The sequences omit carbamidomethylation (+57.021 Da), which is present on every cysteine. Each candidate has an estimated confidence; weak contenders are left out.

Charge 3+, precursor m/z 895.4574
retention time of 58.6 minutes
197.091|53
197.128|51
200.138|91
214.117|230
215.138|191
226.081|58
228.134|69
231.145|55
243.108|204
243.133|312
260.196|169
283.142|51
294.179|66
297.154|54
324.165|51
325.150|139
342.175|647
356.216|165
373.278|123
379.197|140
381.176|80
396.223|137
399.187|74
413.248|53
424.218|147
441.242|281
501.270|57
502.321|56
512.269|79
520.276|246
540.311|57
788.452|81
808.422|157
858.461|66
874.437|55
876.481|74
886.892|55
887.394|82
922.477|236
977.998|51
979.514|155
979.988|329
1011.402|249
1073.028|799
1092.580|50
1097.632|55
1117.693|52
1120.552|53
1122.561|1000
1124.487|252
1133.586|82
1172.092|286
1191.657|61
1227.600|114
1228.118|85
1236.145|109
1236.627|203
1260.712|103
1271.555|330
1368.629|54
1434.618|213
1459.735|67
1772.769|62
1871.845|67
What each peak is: 260.196 -> y2, 373.278 -> y3, 502.321 -> y4, 876.481 -> y7, 1120.552 -> y9, 1459.735 -> y12, 808.422 -> y13++, 922.477 -> y15++, 979.988 -> y16++, 1073.028 -> y17++, 1122.561 -> y18++, 1172.092 -> y19++, 214.117 -> b2, 342.175 -> b3, 441.242 -> b4, 540.311 -> b5, 1227.600 -> y20-NH3++, 197.091 -> b2-NH3, 324.165 -> b3-H2O, 325.150 -> b3-NH3, 424.218 -> b4-NH3, 413.248 -> a4, 197.128 -> internal TL-H2O, 200.138 -> internal QV-CO, 215.138 -> internal TL, 228.134 -> internal QV, 243.108 -> internal NQ, 243.133 -> internal LE, 356.216 -> internal LEL
Top hit: VNQVVWDLDRPLEEDCTLELLK (very high)
Error: -0.9 ppm
Explained intensity: 63%
Precursor neutral mass: 2683.350 Da
Order taken from the database: V1-N2, L8-D9, P11-E13, E14-D15, C16-L18, L21-K22

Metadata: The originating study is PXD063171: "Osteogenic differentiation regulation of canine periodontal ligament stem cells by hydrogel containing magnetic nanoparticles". The analysed material came from Canis lupus lupus. The study tests whether an injectable silk fibroin hydrogel containing magnetic nanohydroxyapatite and/or osteogenic growth peptide promotes osteogenic differentiation of canine periodontal ligament stem cells. Proteomics of cells cultured with the different hydrogel formulations was used to identify the signalling pathways involved. Experimental condition: material: periodontal ligament stem cells. Proteolysis: trypsin. Instrument of acquisition: Q Exactive.